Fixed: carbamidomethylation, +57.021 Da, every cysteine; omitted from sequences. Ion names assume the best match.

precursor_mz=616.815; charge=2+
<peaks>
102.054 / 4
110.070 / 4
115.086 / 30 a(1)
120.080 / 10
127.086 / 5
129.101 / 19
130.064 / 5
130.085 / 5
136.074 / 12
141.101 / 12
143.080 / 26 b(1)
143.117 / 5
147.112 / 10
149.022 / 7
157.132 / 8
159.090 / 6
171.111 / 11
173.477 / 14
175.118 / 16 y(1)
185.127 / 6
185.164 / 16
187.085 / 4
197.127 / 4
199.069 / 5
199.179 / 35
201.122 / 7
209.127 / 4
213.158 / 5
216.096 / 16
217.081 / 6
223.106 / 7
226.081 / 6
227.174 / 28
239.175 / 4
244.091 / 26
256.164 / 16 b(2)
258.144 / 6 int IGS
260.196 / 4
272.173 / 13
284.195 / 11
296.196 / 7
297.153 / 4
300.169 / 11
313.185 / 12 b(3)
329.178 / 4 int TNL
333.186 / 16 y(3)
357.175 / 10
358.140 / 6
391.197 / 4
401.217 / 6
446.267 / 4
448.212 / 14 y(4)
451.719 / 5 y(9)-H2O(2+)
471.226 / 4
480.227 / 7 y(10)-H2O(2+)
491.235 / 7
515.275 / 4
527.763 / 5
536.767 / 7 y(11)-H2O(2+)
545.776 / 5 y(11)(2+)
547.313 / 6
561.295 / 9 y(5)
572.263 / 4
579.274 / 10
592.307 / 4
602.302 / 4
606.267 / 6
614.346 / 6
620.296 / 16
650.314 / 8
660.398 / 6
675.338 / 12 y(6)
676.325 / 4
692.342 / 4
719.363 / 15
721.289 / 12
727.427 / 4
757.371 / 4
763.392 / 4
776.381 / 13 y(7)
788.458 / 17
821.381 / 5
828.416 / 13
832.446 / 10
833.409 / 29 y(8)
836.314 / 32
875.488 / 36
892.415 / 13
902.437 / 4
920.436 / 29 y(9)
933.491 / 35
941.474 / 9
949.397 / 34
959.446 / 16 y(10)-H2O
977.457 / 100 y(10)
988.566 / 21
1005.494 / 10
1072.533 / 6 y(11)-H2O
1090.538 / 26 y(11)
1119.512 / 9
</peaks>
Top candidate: [+43.0058]-VIGSGTNLDSAR
Confidence: 0.80
Also possible: none of these [0.20]
Precursor neutral mass: 1231.615 Da

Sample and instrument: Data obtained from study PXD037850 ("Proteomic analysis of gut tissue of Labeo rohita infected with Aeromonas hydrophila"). Organism(s): Labeo rohita. Sample conditions: material: intestine tissue; treatment: vehicle (PBS injection); time: 48 hours post infection. Protein digestion was performed with trypsin. Mass spectrometer Orbitrap Fusion, fragmentation HCD.